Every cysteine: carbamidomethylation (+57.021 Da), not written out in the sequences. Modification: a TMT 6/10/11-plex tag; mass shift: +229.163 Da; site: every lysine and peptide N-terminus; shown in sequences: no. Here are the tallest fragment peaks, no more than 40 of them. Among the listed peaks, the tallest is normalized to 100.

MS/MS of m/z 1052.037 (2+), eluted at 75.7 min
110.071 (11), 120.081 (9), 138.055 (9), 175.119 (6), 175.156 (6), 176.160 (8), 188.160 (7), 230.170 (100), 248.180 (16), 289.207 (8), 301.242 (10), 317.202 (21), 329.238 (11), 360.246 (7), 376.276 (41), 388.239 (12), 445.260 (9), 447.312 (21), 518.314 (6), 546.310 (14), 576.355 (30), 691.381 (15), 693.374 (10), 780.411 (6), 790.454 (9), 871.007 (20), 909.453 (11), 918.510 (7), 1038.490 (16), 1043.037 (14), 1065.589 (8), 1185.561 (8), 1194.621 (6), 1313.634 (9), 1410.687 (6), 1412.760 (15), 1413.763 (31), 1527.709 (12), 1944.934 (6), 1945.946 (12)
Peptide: SAGTFSEEFQVDEAK
Estimated probability: 99%
Chemical formula: C87[13C]8H145N19[15N]2O32 | Theoretical neutral mass: 2102.0574 Da | Species: Bos taurus | Measured neutral mass: 2102.059 Da | Stretches of unproven order: none
Peak assignments:
110.071 11 ?
120.081 9 Imm-F
138.055 9 ?
175.119 6 ?
175.156 6 ?
176.160 8 ?
188.160 7 ?
230.170 100 tag ion
248.180 16 ?
289.207 8 a1
301.242 10 ?
317.202 21 b1
329.238 11 ?
360.246 7 a2
376.276 41 y1
388.239 12 b2
445.260 9 b3
447.312 21 y2
518.314 6 a4
546.310 14 b4
576.355 30 y3
691.381 15 y4
693.374 10 b5
780.411 6 b6
790.454 9 y5
871.007 20 ?
909.453 11 b7
918.510 7 y6
1038.490 16 b8
1043.037 14 parent-H2O^2+
1065.589 8 ?
1185.561 8 b9
1194.621 6 y8
1313.634 9 b10
1410.687 6 y10
1412.760 15 ?
1413.763 31 ?
1527.709 12 b12
1944.934 6 ?
1945.946 12 ?

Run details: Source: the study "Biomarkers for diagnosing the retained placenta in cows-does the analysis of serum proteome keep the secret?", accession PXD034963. The sample was taken from Bos taurus. Conditions of this sample: material: serum; time: 12-24 h after calving; mixed groups: retained placenta and physiologic puerperium samples plus pooled internal standard. The digest was prepared with trypsin. Instrument for these spectra: Q Exactive.